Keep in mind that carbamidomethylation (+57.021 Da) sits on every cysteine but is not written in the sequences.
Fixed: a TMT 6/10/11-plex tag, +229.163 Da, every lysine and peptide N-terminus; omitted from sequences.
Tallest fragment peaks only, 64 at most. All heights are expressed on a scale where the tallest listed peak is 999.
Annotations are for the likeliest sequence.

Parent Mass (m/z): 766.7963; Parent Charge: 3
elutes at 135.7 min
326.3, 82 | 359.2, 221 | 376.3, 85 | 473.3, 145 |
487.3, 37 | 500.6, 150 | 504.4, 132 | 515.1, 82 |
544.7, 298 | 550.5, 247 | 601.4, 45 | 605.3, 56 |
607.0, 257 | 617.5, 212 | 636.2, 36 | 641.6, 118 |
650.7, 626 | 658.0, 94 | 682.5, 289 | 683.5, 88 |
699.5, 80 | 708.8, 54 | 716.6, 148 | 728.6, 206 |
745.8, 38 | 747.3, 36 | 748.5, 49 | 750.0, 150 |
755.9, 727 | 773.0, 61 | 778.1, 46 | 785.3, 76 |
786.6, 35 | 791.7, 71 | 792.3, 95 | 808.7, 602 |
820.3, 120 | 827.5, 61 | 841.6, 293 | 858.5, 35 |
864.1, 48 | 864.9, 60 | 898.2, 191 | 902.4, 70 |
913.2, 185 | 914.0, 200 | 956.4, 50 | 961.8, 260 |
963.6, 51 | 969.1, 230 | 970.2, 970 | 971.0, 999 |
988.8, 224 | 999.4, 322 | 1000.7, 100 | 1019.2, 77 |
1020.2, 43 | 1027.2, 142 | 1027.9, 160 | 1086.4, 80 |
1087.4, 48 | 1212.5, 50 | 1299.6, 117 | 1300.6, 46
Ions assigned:
- 376.3: y1 +K
- 504.4: y2 +Q
- 617.5: y3 +I
- 716.6: y4 +V
- 902.4: y5 +W
- 999.4: y6 +P
- 500.6: y6(2+)
- 636.2: y9(2+) +ALS
- 864.9: y14(2+)
- 515.1: b8(2+)
- 550.5: b9(2+) +A
- 607.0: b10(2+) +L
- 1299.6: b11 +S
- 650.7: b11(2+)
- 792.3: b13(2+) +PW
- 841.6: b14(2+) +V
- 898.2: b15(2+) +I
- 487.3: y2-17
- 748.5: y12-18(2+)
- 641.6: b11-18(2+)
- 359.2: y1-17 or y4(2+)
- 1300.6: b11 isotope
Putative peptide: RAISQSGVALSPWVIQK
Estimated confidence: high, 99%
Intensity explained: 33%
Cleavages seen: 10 of 16
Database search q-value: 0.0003
Organism: Homo sapiens
Order taken from the database: R1-I3, S4-V8

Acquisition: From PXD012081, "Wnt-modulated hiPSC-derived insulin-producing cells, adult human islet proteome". Sample organism: Homo sapiens. Sample conditions: run type: fraction series; material: hiPSC-derived pancreatic endocrine cells and adult pancreatic islets (mixed in TMT pool); extract: basic pH reversed-phase peptide fraction. Proteolytic enzyme: trypsin. Fragmentation by CID; spectra measured on Orbitrap Fusion. The fragment scans are low resolution (about ±0.5 m/z).